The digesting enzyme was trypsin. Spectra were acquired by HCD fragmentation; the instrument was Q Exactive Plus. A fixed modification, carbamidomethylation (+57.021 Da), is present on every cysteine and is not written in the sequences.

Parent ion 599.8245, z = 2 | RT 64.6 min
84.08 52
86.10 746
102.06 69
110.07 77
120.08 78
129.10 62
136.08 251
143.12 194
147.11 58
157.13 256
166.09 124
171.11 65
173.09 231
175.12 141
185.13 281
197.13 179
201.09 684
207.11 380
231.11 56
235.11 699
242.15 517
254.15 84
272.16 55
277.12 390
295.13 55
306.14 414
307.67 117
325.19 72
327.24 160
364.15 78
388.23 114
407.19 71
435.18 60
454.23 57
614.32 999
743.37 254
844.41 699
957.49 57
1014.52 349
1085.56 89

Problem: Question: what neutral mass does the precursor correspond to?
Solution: 1197.634 Da, obtained as 2 × (m/z − 1.00728).

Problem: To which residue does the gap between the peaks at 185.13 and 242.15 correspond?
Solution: The peaks are 57.02 apart, matching glycine (G) with residue mass 57.02.

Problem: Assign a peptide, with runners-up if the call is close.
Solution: LAGLTEPEAAAR (prob. 0.99)

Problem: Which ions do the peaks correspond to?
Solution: {"175.12": "y1", "388.23": "y4", "614.32": "y6", "307.67": "y6 2+", "743.37": "y7", "844.41": "y8", "1014.52": "y10", "1085.56": "y11", "185.13": "b2", "242.15": "b3", "157.13": "a2", "143.12": "internal GL-CO", "171.11": "internal GL", "173.09": "internal EA-CO", "201.09": "internal EA", "254.15": "internal GLT-H2O", "272.16": "internal GLT", "86.10": "imm(L/I)", "102.06": "imm(E)"}